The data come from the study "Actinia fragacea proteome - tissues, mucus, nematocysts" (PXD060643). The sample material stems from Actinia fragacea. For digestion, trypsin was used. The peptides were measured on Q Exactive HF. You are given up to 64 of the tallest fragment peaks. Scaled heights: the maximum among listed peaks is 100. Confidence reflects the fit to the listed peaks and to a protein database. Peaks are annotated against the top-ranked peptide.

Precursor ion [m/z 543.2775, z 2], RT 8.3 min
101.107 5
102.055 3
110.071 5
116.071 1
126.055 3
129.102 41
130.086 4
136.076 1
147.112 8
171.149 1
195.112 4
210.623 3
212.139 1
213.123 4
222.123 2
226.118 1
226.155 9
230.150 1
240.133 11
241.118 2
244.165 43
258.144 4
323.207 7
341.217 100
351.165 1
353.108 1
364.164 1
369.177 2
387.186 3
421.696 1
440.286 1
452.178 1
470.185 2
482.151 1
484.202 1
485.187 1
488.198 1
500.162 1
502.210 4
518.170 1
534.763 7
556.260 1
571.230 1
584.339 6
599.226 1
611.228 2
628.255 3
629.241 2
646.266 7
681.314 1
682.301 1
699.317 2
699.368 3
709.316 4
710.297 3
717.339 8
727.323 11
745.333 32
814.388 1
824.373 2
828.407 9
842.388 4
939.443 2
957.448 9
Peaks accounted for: 101.107 is a1, 102.055 is immonium E, 129.102 is y1-H2O, 130.086 is y1-NH3, 147.112 is y1, 195.112 is PP internal, 226.155 is y2-H2O, 230.150 is a2, 240.133 is b2-H2O, 241.118 is b2-NH3, 244.165 is y2, 258.144 is b2, 323.207 is y3-H2O, 341.217 is y3, 364.164 is b7-H2O++, 369.177 is b3-H2O, 387.186 is b3, 421.696 is b8++, 440.286 is y4, 484.202 is b4-H2O, 485.187 is b4-NH3, 502.210 is b4, 534.763 is prec-NH3++, 584.339 is y6, 628.255 is b6-H2O, 629.241 is b6-NH3, 646.266 is b6, 699.368 is y7, 717.339 is a7, 727.323 is b7-H2O, 745.333 is b7, 814.388 is a8, 824.373 is b8-H2O, 828.407 is y8, 842.388 is b8, 939.443 is b9, 957.448 is y9
ID: KEEN[+0.9840]GSVPPK
Confidence: 99%
Mods: deamidation on N4
Formula: C46H76N12O18
Theoretical neutral mass: 1084.5401 Da
Share of listed intensity explained: 88%
Cleavages seen: 8 of 9
Measured neutral mass: 1084.540 Da
Stretches of unproven order: G5-S6